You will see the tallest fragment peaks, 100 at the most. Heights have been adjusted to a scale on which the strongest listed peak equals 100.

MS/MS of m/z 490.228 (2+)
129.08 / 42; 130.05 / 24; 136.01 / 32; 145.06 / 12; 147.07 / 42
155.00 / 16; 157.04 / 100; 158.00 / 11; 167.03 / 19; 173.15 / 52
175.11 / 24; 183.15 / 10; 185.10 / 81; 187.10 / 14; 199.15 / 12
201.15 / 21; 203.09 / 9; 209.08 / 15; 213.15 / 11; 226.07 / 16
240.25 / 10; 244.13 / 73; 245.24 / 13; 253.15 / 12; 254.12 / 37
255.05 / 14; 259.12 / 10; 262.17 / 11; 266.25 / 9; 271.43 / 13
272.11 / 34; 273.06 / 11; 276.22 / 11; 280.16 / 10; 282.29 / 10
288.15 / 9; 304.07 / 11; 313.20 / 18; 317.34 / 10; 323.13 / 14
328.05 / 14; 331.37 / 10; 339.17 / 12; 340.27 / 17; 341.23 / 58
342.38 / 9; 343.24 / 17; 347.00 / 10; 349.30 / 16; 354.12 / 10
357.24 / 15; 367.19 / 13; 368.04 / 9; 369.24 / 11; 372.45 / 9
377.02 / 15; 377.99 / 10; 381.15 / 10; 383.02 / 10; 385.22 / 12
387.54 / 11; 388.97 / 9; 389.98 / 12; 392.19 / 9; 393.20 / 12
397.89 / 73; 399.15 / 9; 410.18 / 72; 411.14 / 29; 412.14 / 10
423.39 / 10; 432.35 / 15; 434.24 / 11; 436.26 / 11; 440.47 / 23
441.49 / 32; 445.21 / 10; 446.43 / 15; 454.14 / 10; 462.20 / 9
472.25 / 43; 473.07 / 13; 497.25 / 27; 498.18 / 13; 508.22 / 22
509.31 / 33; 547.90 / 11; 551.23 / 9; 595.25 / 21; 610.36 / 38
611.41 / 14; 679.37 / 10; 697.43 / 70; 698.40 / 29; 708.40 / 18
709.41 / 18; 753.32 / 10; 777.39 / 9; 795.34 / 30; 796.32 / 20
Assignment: SPSLSPS[Phospho]PK
Probability: 98%
Other candidates: n/a
Mods: phosphorylation on S7
Monoisotopic mass: 978.4423 Da
Share of listed intensity explained: 47%
Protein: Serine/arginine repetitive matrix protein 3 (Srrm3, Q80WV7)
Position in protein: 514-522
Organism: Mus musculus
Order not fixed by the main ion series: S1-P2, S7-P8
Explained peaks: 147.07: y1, 411.14: y3, 508.22: y4, 595.25: y5, 708.40: y6, 795.34: y7, 185.10: b2, 272.11: b3, 385.22: b4, 472.25: b5, 129.08: y1-H2O, 313.20: y3-H3PO4, 410.18: y4-H3PO4, 497.25: y5-H3PO4, 610.36: y6-H3PO4, 697.43: y7-H3PO4, 167.03: b2-H2O, 254.12: b3-H2O, 367.19: b4-H2O, 551.23: b6-H2O, 157.04: a2, 244.13: y2 or a3, 441.49: p-H3PO4++, 412.14: y3 isotope, 473.07: b5 isotope, 611.41: y6-H3PO4 isotope, 698.40: y7-H3PO4 isotope, 796.32: y7 isotope

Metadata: The specimen is from Mus musculus. Tandem mass spectra were obtained on Orbitrap Fusion Lumos. Fragment masses are of low resolution, good to about 0.5 m/z.